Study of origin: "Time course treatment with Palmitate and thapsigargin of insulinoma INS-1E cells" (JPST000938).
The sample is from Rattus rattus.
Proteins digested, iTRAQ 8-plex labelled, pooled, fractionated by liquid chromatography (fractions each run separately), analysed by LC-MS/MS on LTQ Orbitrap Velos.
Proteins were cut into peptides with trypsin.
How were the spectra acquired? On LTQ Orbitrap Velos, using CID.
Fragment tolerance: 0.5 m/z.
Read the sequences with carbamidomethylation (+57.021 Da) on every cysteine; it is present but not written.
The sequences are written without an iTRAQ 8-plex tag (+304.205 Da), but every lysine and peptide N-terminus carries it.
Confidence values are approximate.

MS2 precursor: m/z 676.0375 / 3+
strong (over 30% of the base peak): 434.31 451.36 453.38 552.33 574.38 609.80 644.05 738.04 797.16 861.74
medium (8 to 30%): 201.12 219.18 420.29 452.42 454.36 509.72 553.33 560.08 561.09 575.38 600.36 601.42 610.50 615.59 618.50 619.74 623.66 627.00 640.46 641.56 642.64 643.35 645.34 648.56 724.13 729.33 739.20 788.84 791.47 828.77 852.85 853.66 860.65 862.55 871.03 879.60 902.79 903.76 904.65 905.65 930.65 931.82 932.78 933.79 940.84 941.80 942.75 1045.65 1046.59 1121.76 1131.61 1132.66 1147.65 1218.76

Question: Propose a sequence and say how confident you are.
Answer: {"EAREDLEAQQTK": "secure"}

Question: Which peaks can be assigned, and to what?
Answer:
mz,ion
434.31,b1
451.36,y1
452.42,y1 iso1
453.38,b5^2+
509.72,b6^2+
552.33,y2
553.33,y2 iso1
574.38,b7^2+
609.80,b8^2+
643.35,b3-H2O
738.04,b10^2+
791.47,y4-NH3
797.16,y11^2+
879.60,y5
905.65,b5
1121.76,y7
1147.65,b7
1218.76,b8

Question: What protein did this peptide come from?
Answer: Mitochondrial potassium channel (Ccdc51, Q5PPN7, Rattus norvegicus), residues 118 to 129.

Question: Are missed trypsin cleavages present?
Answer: The missed-cleavage count is 1, with no cut after R3.

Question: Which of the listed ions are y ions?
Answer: y1, y2, y5, y7 and y11.